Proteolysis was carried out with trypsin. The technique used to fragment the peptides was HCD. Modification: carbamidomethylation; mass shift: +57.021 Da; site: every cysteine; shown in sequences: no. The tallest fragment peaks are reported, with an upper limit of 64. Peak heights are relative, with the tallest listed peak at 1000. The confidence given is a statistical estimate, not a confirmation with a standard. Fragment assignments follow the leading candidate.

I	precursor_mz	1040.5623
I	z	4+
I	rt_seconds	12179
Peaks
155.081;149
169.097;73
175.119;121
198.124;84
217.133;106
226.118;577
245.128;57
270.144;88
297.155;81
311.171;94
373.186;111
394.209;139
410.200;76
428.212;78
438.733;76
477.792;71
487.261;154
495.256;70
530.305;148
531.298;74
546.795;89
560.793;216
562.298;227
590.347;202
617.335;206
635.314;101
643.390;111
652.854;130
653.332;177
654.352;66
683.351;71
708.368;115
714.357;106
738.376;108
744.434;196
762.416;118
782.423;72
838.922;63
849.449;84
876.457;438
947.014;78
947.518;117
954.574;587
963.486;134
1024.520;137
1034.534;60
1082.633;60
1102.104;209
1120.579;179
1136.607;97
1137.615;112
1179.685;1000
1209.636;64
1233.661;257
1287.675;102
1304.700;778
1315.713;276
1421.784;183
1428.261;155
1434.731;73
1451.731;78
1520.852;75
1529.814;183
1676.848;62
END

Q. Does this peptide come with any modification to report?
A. Modifications to report: none.

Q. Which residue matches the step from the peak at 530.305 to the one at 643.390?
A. It works out to 113.085, which fits leucine or isoleucine (L/I) (residue mass 113.084).

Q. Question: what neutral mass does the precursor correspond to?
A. The m/z less the proton mass (1.00728), all multiplied by 4, is 4158.220 Da.

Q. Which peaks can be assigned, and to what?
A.
175.119 y1 +R
530.305 y4 +NQL
643.390 y5 +L
744.434 y6 +T
954.574 y8 +PL
477.792 y8++
1082.633 y9 +Q
1179.685 y10 +P
590.347 y10++
1421.784 y12 +NQ
1520.852 y13 +V
947.014 y16++ +PFQ
1102.104 y19++ +PVN
1137.615 y20++ +A
1315.713 y24++
1428.261 y27++ +PGA
169.097 b2 +PA
562.298 b6
762.416 b8 +SL
876.457 b9 +N
1120.579 b11 +PF
1233.661 b12 +L
1304.700 b13 +A
1529.814 b16 +PGA
1287.675 b13-NH3
155.081 internal-PG
198.124 internal-QP-CO
217.133 internal-PF-CO
226.118 internal-QP
245.128 internal-PF
270.144 internal-PAT
297.155 internal-PAQ
311.171 internal-PVN
373.186 internal-PFQ
394.209 internal-PPAQ
428.212 internal-PATSA
495.256 internal-PGAPAT
683.351 internal-PVNPFQ
714.357 internal-PFQVNQ
947.518 y16++ iso1

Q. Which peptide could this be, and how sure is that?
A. PAPPAQSLNPFLAPGAPATSAPVNPFQVNQPQPLTLNQLR (very high, 99%)

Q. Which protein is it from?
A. Epsin-2 (EPN2, O95208), residues 529 to 568.

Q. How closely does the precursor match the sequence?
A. The calculated value is m/z 1040.5576, and the resulting error is +4.5 ppm.

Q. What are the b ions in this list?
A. b2, b6, b8, b9, b11, b12, b13 and b16.